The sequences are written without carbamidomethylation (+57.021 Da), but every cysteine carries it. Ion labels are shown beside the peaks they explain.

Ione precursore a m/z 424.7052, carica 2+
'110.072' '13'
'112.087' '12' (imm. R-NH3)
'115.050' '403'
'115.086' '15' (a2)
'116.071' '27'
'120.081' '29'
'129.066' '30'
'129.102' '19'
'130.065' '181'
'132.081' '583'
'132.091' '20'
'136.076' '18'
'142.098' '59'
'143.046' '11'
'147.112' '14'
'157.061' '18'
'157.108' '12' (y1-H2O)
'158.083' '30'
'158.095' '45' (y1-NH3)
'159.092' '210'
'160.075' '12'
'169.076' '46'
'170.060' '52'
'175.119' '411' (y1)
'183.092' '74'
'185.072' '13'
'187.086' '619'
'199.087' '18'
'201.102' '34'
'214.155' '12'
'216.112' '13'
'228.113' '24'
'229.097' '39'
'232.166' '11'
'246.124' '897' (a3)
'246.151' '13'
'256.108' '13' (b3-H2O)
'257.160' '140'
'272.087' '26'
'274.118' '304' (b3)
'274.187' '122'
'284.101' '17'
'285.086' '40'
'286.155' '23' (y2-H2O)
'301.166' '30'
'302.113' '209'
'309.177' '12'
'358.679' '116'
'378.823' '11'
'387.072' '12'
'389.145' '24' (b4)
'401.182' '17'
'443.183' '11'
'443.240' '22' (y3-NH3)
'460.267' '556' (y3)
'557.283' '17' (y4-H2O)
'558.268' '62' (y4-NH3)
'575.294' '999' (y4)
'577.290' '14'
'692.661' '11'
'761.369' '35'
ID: AAMDRER, very low, 35%
Measured neutral mass: 847.396 Da

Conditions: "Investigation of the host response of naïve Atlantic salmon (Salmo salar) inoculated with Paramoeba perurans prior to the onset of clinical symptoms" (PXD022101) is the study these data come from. The biological material was derived from Salmo salar. The sample: material: blood serum. Protein digestion was performed with trypsin. Instrument: Q Exactive, HCD.